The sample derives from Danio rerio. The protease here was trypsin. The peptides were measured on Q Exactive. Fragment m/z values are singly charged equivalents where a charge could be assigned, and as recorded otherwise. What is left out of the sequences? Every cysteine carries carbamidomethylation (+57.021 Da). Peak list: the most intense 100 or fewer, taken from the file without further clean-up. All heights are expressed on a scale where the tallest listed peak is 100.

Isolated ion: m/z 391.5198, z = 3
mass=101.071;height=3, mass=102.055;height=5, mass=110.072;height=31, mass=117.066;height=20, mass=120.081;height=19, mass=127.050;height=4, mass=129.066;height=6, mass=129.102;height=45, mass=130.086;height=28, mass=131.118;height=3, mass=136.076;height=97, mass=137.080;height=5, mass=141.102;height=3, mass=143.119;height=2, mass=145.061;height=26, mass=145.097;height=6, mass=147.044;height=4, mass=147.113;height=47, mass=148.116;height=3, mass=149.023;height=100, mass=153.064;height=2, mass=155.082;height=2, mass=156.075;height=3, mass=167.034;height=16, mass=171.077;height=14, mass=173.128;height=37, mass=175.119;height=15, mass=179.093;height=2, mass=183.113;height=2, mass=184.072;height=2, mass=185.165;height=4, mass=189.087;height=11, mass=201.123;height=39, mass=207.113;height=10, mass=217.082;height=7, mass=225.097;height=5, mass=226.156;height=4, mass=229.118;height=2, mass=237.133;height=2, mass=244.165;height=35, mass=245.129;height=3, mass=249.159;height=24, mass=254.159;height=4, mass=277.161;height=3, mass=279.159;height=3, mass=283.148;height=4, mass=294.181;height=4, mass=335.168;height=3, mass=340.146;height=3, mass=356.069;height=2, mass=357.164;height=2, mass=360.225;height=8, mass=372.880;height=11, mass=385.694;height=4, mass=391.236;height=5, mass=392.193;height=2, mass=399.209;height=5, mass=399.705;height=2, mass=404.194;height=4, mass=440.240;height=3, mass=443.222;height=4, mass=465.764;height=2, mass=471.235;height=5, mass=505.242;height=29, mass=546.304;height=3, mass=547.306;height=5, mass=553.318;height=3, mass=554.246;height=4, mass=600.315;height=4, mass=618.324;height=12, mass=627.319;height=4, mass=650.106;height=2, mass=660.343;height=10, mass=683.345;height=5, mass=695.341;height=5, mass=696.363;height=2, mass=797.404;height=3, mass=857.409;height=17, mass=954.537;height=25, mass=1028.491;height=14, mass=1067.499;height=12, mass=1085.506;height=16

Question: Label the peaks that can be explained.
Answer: 147.113 [y1 +K] | 360.225 [y4 +GGV] | 546.304 [y5 +W] | 660.343 [y6 +N] | 797.404 [y7 +H] | 399.209 [y7^2] | 471.235 [y9^2 +GS] | 1028.491 [y10 +S] | 1085.506 [y11 +G] | 145.061 [b2 +SG] | 129.102 [y1-H2O] | 130.086 [y1-NH3] | 1067.499 [y11-H2O] | 127.050 [b2-H2O] | 117.066 [a2] | 110.072 [imm H] | 148.116 [y1 M+1]

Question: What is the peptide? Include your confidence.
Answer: SGSGSHNWGGVK 99%